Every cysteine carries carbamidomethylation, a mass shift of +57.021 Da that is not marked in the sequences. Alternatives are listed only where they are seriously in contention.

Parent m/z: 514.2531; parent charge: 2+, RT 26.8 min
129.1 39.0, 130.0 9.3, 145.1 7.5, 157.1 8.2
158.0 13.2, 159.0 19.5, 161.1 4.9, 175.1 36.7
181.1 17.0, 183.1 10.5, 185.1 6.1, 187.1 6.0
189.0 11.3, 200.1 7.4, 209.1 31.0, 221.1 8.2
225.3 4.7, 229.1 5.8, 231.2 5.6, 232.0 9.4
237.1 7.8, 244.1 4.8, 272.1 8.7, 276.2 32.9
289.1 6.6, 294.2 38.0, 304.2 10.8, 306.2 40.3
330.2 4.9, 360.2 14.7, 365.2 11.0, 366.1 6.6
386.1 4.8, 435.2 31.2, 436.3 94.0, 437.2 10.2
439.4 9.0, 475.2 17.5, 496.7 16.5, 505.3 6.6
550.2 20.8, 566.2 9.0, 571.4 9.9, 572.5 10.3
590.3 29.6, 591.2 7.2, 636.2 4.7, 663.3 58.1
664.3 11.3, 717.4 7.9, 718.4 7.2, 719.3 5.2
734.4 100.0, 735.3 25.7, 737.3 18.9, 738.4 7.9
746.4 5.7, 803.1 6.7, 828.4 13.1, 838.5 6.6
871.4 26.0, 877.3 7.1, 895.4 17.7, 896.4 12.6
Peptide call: GVHALDEMR
Estimated confidence: 99%
Modified residues: none
Molecular formula: C42H70N14O14S
Theoretical neutral mass: 1026.4917 Da
Mass error: -0.0 ppm
Share of listed intensity explained: 55%
Backbone bonds with an ion: 7 of 8
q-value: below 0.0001
Measured neutral mass: 1026.492 Da
Order not shown by the fragments: G1-V2
Identified fragments: 129.1 (a2), 157.1 (b2), 158.0 (y1-NH3), 175.1 (y1), 183.1 (b4^2), 289.1 (y2-NH3), 294.2 (b3), 306.2 (y2), 365.2 (b4), 435.2 (y3), 436.3 (y7^2), 505.3 (parent-H2O^2), 550.2 (y4), 663.3 (y5), 664.3 (y5 13C), 717.4 (y6-NH3), 734.4 (y6), 735.3 (y6 13C), 871.4 (y7)

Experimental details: Biological source: Mycolicibacterium smegmatis. Conditions of this sample: material: whole cells; medium: Middlebrook 7H9; time: mid-exponential phase (OD600 0.8); genotype: nagA deletion mutant. Enzyme: trypsin. The spectra were recorded on Orbitrap Fusion. Fragment tolerance: 0.5 m/z.